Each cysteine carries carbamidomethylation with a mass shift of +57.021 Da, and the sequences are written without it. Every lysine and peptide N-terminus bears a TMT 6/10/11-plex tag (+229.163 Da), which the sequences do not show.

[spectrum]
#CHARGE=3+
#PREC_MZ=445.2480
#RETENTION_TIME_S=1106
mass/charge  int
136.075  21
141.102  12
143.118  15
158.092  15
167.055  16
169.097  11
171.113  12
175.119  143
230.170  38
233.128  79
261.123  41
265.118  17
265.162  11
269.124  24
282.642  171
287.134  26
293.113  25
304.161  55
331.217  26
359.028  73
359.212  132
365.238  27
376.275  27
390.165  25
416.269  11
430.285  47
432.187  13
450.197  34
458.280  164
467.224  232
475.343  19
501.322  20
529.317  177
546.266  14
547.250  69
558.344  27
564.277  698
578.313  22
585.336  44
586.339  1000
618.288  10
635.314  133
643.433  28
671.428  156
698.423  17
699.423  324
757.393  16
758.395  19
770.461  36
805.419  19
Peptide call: EVAGLAPYER (confidence 99%)
Elemental formula: C57[13C]4H97N14[15N]O18
Monoisotopic mass: 1332.7241 Da
Mass error: -1.4 ppm
Cleavages seen: 9 of 9
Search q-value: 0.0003
From protein: 60S ribosomal protein L36 (CTHT_0054170, G0SBN1)
Protein positions: 55-64
Species: Chaetomium thermophilum
Precursor neutral mass: 1332.722 Da
Residues the ladder does not order: none
Assignments:
136.075: Y immonium
141.102: internal AP-CO
143.118: internal VA-CO
158.092: y1-NH3
169.097: internal AP
171.113: internal VA
175.119: y1
230.170: whole tag
233.128: internal PY-CO
261.123: internal PY
265.118: internal YE-CO
282.642: y4++
287.134: y2-NH3
293.113: internal YE
304.161: y2
331.217: a1
359.212: b1
390.165: internal PYE
430.285: a2
450.197: y3-NH3
458.280: b2
467.224: y3
501.322: a3
529.317: b3
546.266: y4-H2O
547.250: y4-NH3
558.344: a4
564.277: y4
586.339: b4
618.288: y5-NH3
635.314: y5
671.428: a5
699.423: b5
770.461: b6
805.419: y7

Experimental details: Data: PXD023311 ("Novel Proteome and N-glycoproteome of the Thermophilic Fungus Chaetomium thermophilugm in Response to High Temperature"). The sample was obtained from Thermochaetoides thermophila. The sample: strain: CGMCC 3.17990; material: mycelium; medium: CCM medium; time: 3 days growth; temperature: 30, 50 and 55 °C mixed in one TMT set; fraction: 12. Digestion protease: trypsin. Setup: Q Exactive Plus, HCD.